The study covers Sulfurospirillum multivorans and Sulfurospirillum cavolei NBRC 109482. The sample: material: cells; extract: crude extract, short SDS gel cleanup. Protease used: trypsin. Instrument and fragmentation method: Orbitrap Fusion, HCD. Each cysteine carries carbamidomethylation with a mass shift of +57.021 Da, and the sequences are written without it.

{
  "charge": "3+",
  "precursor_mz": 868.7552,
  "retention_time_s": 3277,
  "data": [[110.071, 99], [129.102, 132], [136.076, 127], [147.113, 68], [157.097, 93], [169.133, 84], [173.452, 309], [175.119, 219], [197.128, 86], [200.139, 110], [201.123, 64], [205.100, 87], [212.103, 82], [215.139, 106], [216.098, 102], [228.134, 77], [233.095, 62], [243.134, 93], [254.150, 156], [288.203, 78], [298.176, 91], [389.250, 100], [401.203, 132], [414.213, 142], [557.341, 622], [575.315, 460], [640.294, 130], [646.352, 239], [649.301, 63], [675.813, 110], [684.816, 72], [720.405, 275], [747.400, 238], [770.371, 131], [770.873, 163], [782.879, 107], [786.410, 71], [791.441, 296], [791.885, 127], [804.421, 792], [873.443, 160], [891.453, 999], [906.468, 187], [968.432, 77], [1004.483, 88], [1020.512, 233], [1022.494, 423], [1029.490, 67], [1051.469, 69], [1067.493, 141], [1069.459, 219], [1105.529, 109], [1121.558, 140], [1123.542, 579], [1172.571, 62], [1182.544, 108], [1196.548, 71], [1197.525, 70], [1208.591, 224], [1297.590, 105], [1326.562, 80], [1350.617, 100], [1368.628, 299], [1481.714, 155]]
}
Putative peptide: GTIEIDTAHEETAITMSGTAGETIR - high
Error: +2.0 ppm | Backbone bonds with an ion: 15 of 24 | Observed mass: 2603.244 Da | Order taken from the database: G1-E4, I5-E10, G21-E22
Peak identities: 110.071: imm. H; 175.119: y1; 197.128: TI-H2O internal; 205.100: TM-CO internal; 215.139: TI internal; 233.095: TM internal; 243.134: IE internal; 254.150: b3-H2O; 288.203: y2; 389.250: y3; 401.203: b4; 575.315: y5; 640.294: b12-H2O^2+; 646.352: y6; 649.301: b12^2+; 675.813: b13-H2O^2+; 684.816: b13^2+; 747.400: y7; 782.879: b15-H2O^2+; 786.410: y8-H2O; 791.885: b15^2+; 804.421: y8; 873.443: y9-H2O; 891.453: y9; 1004.483: y10-H2O; 1022.494: y10; 1067.493: b10; 1105.529: y11-H2O; 1123.542: y11; 1196.548: b11; 1297.590: b12; 1350.617: b13-H2O; 1368.628: b13; 1481.714: b14